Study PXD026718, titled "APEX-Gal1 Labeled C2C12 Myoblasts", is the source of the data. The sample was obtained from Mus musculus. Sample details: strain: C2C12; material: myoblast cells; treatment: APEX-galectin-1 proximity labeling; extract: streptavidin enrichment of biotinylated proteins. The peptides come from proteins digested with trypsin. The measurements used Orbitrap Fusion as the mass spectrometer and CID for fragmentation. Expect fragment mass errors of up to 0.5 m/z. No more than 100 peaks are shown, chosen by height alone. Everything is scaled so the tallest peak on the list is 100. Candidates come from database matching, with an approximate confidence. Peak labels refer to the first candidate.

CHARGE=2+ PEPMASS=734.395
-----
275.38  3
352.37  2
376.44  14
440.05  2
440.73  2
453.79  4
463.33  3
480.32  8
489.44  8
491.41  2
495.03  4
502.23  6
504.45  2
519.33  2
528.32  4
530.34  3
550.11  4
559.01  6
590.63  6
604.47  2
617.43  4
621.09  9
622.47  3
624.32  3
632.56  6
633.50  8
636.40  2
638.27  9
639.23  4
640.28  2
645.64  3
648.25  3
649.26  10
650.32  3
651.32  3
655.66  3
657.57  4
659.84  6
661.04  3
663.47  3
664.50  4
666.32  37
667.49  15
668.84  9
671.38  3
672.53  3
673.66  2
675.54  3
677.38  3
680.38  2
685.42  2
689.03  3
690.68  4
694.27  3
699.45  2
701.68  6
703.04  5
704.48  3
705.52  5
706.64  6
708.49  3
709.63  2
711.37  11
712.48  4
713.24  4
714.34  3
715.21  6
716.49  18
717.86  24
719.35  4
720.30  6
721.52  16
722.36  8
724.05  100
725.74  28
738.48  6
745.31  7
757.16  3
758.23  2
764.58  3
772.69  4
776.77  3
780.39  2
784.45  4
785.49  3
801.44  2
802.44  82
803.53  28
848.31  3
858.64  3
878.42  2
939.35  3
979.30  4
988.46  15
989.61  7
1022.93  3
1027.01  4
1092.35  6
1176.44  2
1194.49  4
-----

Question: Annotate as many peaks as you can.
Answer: 376.44 = y1+ +K[+229.1629], 489.44 = y2+ +L, 705.52 = y4+ +DT, 802.44 = y5+ +P, 988.46 = y6+ +W, 480.32 = b4+, 666.32 = b5+ +W, 878.42 = b7+ +PD, 463.33 = b4-NH3+, 648.25 = b5-H2O+, 649.26 = b5-NH3+, 745.31 = b6-H2O+, 638.27 = a5+, 725.74 = precursor-H2O++, 650.32 = b5-NH3+ isotope, 667.49 = b5+ isotope, 803.53 = y5+ isotope, 989.61 = y6+ isotope

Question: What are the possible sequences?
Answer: FGFQWPDTLK[+229.1629]
Probability correct: 99%